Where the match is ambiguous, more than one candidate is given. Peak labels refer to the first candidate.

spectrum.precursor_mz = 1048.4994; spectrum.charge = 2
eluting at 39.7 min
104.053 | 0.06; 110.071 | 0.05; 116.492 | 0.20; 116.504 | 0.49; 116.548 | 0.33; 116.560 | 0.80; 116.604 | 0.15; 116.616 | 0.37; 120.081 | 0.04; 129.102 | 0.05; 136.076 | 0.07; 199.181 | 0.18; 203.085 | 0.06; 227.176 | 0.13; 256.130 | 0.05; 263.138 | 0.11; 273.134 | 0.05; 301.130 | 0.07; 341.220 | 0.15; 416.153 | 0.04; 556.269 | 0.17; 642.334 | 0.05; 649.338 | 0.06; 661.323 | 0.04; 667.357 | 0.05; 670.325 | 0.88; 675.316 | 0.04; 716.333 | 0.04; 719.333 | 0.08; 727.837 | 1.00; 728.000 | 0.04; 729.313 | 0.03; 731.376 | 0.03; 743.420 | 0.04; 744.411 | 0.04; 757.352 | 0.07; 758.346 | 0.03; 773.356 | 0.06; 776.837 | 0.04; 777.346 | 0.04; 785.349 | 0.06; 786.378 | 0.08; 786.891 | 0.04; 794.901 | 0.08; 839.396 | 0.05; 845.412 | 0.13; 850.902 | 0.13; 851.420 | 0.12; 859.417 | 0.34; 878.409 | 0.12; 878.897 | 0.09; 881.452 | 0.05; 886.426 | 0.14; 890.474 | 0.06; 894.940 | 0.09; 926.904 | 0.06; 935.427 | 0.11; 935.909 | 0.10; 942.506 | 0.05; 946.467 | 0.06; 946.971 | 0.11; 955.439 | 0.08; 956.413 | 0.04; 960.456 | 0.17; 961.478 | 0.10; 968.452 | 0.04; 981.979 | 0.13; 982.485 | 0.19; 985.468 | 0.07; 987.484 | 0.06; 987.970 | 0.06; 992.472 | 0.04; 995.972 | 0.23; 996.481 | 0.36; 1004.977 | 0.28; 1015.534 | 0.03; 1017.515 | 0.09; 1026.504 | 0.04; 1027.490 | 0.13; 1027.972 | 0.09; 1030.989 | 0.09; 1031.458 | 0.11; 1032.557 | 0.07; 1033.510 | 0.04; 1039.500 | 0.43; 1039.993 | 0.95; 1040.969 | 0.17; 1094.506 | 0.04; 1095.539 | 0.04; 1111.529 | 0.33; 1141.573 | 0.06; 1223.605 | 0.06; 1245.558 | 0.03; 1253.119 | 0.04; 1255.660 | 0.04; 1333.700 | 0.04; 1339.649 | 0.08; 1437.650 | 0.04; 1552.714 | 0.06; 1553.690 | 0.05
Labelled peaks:
y8: 955.439
y9: 1111.529
y9^2: 556.269
y11: 1339.649
y11^2: 670.325
y12^2: 727.837
y13^2: 785.349
y14^2: 878.409
y15^2: 935.427
b2: 227.176
b3: 341.220
b5: 642.334
b6: 757.352
b8: 985.468
b9: 1141.573
b10^2: 649.338
b12^2: 794.901
b13^2: 859.417
b14^2: 894.940
b15^2: 960.456
b16^2: 995.972
y9-NH3: 1094.506
y11-H2O^2: 661.323
y12-NH3: 1437.650
y12-NH3^2: 719.333
y13-NH3^2: 776.837
y15-NH3^2: 926.904
b7-NH3: 839.396
b8-NH3: 968.452
b12-NH3^2: 786.378
b13-NH3^2: 850.902
b14-NH3^2: 886.426
a2: 199.181
precursor-H2O^2: 1039.500
precursor-NH3^2: 1039.993
AM internal: 203.085
NW-CO internal: 273.134
NW internal: 301.130
immonium M: 104.053
immonium Y: 136.076
y13-NH3^2 M+1: 777.346
b16^2 M+1: 996.481
Best candidate: LINWDDVERRYQEAMAS
Chance of being right: 0.99
Next best: none
Intensity explained: 55%
Backbone bonds with an ion: 13 of 16
From protein: Superoxide dismutase (Amuc_1592, B2ULM5)
Species: Akkermansia muciniphila
Precursor neutral mass: 2094.984 Da
Residues whose order the peaks leave open: V7-E8, Y11-Q12

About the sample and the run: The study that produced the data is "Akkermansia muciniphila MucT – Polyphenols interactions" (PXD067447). Sample source (organism): Akkermansia muciniphila ATCC BAA-835. Protease for the digest: trypsin. These are HCD spectra acquired on Orbitrap Exploris 480.